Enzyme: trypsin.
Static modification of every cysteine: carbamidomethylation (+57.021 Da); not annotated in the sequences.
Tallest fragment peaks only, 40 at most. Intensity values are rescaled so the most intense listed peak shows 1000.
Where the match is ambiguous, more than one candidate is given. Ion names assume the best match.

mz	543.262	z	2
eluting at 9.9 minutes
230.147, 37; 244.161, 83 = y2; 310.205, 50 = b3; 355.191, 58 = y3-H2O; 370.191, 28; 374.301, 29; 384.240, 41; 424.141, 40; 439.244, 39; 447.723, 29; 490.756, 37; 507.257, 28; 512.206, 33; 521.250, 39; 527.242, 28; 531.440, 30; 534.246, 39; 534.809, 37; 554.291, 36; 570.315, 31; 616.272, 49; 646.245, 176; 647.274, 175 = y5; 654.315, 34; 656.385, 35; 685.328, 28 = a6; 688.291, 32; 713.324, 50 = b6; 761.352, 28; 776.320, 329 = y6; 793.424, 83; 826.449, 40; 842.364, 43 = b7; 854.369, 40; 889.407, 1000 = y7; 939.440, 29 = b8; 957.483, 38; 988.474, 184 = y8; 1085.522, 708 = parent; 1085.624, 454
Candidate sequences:
  PVLENCEPK: high, 99%
Modified residues: only the fixed ones
Molecular formula: C46H76N12O16S
Intensity explained: 63%
Order taken from the database: N5-C6